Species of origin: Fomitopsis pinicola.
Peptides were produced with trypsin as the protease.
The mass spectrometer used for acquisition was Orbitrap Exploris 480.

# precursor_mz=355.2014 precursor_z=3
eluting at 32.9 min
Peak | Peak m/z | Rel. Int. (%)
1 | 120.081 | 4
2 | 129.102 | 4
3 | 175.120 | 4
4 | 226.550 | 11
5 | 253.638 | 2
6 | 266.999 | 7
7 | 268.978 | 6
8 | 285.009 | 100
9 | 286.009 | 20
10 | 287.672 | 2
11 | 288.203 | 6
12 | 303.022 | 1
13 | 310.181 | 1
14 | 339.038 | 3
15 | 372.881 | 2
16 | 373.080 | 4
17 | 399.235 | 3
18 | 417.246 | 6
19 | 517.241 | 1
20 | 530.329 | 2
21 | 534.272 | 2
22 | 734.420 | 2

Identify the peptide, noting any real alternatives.
SNKGFLELR
Assignment confidence: very strong

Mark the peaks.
{"y1": 175.120, "y2": 288.203, "y3": 417.246, "y4": 530.329, "y6": 734.420, "b5": 534.272, "y3-H2O": 399.235, "b5-NH3": 517.241, "immonium F": 120.081}

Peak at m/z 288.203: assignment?
The peak at m/z 288.203 comes from y2, that is, the last 2 residues (LR), charge 1+.